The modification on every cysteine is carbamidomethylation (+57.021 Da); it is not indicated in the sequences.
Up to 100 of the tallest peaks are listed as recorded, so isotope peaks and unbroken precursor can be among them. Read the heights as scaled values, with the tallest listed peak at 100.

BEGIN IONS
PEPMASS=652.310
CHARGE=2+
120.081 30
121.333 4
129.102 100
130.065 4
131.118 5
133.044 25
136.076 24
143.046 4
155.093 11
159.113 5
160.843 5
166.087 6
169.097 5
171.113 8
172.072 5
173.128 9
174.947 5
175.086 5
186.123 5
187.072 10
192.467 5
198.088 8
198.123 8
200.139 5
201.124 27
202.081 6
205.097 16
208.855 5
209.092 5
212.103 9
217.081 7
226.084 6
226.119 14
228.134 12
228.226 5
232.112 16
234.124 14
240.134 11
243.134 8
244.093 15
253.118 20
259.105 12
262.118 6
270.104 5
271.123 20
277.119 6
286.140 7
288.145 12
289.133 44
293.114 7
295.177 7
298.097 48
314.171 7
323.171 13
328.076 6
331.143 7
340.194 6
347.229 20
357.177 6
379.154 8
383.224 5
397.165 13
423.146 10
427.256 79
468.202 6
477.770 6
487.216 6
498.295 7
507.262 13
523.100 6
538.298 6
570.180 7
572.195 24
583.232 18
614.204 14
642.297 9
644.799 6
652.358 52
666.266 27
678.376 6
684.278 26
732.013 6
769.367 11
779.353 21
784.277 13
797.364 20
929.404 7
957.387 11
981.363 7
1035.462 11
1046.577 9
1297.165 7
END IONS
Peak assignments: imm C(cam) at 133.044, y2-18 at 201.124, a2 at 270.104, internal VAD at 286.140, b2 at 298.097, internal CVA at 331.143, y3 at 347.229, b3-18 at 379.154, b3 at 397.165, b4 at 468.202, y4 at 507.262, b5 at 583.232, b6-18 at 666.266, b6 at 684.278, a7 at 769.367, b7-18 at 779.353, b7 at 797.364, a8 at 929.404, b8 at 957.387
Sequence: HCVADTICKSL
Confidence: very high, 99%
Alternatives: nothing close
Modifications: only the fixed ones
Elemental formula: C53H90N16O18S2
Monoisotopic mass: 1302.6060 Da
Share of listed intensity explained: 26%
Backbone bonds with an ion: 7 of 10
Measured neutral mass: 1302.605 Da

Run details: The sample derives from Caenorhabditis elegans. The sample: strain: syp-4::ha(ie29); gfp::cosa-1(meIs8); genotype: HA-tagged SYP-4, GFP-tagged COSA-1; material: meiotic nuclei from germline; time: young adult (48 hours after L1); medium: peptone-enriched nematode growth medium with E. coli OP50; treatment: bait: anti-HA antibody (SYP-4::HA); extract: anti-HA immunoprecipitation, in-gel digestion. Proteolytic enzyme: chymotrypsin.